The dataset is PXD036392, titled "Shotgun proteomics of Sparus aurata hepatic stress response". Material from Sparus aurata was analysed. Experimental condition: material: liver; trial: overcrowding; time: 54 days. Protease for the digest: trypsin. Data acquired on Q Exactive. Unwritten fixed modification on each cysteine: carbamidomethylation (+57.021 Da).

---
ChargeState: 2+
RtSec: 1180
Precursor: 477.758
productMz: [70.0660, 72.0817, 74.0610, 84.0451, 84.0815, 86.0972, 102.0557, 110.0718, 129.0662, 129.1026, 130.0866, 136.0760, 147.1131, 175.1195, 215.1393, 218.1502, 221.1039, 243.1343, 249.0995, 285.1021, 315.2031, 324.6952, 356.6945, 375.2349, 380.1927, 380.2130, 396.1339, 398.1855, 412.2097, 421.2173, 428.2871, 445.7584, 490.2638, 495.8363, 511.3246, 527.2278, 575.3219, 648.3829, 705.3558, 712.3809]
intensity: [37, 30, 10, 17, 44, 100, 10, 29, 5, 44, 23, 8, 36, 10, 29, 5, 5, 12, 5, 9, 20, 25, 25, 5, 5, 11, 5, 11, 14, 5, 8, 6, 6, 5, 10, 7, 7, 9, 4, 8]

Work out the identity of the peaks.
[(86.0972, "L/I immonium"), (84.0815, "K-NH3 immonium"), (129.1026, "y_1-H2O"), (70.0660, "P immonium"), (147.1131, "y_1"), (215.1393, "a_2"), (110.0718, "H immonium"), (324.6952, "y_6-CH4SO^2"), (356.6945, "y_6^2"), (130.0866, "y_1-NH3"), (315.2031, "y_3"), (84.0451, "E-H2O immonium"), (412.2097, "y_7-H2O^2"), (243.1343, "b_2"), (398.1855, "int. HM[Oxidation]L"), (511.3246, "y_5-CH4SO"), (102.0557, "E immonium"), (648.3829, "y_6-CH4SO"), (285.1021, "int. HM[Oxidation]"), (428.2871, "y_4"), (712.3809, "y_6"), (575.3219, "y_5"), (527.2278, "b_4"), (445.7584, "precursor-CH4SO^2"), (380.1927, "b_3"), (421.2173, "y_7^2"), (218.1502, "y_2")]

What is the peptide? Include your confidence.
IEHM[Oxidation]LPAK (firm)

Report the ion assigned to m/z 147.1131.
The ion at m/z 147.1131 is y_1, corresponding to the last residue (K), charge 1+.

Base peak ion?
mz=86.0972; ion=L/I immonium; description=the immonium ion of leucine or isoleucine